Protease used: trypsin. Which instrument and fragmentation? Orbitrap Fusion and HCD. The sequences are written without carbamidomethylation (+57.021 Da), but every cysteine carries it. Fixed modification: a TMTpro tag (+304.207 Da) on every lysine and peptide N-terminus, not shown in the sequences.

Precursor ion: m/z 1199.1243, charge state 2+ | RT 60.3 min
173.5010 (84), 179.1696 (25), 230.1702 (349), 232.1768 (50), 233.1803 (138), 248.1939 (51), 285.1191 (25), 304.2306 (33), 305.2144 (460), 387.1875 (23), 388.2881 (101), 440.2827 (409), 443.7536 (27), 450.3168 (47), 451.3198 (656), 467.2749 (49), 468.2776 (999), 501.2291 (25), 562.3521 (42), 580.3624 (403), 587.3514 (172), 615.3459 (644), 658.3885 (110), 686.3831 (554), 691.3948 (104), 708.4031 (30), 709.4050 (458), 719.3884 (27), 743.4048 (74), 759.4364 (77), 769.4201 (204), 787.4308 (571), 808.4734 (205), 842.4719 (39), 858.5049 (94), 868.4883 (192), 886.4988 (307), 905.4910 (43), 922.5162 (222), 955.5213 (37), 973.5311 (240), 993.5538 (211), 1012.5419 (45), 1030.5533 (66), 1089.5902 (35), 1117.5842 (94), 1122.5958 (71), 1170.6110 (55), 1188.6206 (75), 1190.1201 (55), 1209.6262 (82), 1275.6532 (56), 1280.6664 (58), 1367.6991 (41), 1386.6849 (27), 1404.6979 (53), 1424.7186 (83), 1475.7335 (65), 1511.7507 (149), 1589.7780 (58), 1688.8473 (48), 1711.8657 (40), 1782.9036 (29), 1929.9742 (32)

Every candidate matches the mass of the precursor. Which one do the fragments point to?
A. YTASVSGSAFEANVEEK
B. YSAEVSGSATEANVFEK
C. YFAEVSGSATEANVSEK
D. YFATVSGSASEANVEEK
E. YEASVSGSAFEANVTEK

Candidate D.

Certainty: 0.99
Annotation: whole tag = 305.2144, a1 = 440.2827, y1 = 451.3198, b1 = 468.2776, y2-18 = 562.3521, y2 = 580.3624, a2 = 587.3514, b2 = 615.3459, a3 = 658.3885, b3 = 686.3831, y3-18 = 691.3948, y3 = 709.4050, a4 = 759.4364, b4-18 = 769.4201, b4 = 787.4308, y4 = 808.4734, a5 = 858.5049, b5-18 = 868.4883, b5 = 886.4988, y5-17 = 905.4910, y5 = 922.5162, b6-18 = 955.5213, b6 = 973.5311, y6 = 993.5538, b7-18 = 1012.5419, b7 = 1030.5533, a8 = 1089.5902, b8 = 1117.5842, y7 = 1122.5958, b9-18 = 1170.6110, b9 = 1188.6206, precursor-18^2+ = 1190.1201, y8 = 1209.6262, b10 = 1275.6532, y9 = 1280.6664, y10 = 1367.6991, b11-18 = 1386.6849, b11 = 1404.6979, y11 = 1424.7186, b12 = 1475.7335, y12 = 1511.7507, b13 = 1589.7780, b14 = 1688.8473, y14 = 1711.8657, y15 = 1782.9036, y16 = 1929.9742